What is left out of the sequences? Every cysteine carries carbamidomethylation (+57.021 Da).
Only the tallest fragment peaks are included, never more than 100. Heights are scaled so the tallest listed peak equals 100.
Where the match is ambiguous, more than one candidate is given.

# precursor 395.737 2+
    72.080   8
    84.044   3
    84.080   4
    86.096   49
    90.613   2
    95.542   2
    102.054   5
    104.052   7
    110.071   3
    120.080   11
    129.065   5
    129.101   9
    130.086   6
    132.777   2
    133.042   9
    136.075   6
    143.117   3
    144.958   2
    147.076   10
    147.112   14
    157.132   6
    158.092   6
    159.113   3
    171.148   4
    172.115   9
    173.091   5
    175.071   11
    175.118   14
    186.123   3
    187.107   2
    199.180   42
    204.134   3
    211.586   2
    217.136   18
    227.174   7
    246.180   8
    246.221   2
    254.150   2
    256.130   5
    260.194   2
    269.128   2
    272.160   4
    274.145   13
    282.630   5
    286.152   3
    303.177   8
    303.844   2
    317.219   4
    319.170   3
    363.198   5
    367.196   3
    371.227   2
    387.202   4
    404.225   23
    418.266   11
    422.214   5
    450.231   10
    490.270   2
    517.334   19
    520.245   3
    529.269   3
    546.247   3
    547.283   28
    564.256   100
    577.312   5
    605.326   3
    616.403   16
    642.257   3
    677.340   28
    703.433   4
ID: SSVVTAVK
Est. probability: 99%
Could also be: none close
PTMs: none | Elemental formula: C34H63N9O12 | Theoretical neutral mass: 789.4596 Da | Cleavages seen: 7 of 7 | Protein match: Cullin-associated NEDD8-dissociated protein 1 (CAND1, Q86VP6) | Neutral mass: 789.459 Da | Order taken from the database: none
Annotated peaks:
* 72.080 = imm(V)
* 84.080 = imm(K-NH3)
* 129.101 = y1-H2O
* 130.086 = y1-NH3
* 147.076 = a2
* 147.112 = y1
* 175.071 = b2
* 246.180 = y2
* 254.150 = internal VTA-H2O
* 256.130 = b3-H2O
* 272.160 = internal VTA
* 274.145 = b3
* 317.219 = y3
* 371.227 = internal VVTA
* 418.266 = y4
* 517.334 = y5
* 616.403 = y6
* 703.433 = y7

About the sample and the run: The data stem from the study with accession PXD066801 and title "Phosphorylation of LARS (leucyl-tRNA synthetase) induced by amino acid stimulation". Source species: Homo sapiens. Proteins were subjected to digestion with trypsin. The spectra were recorded on Orbitrap Eclipse.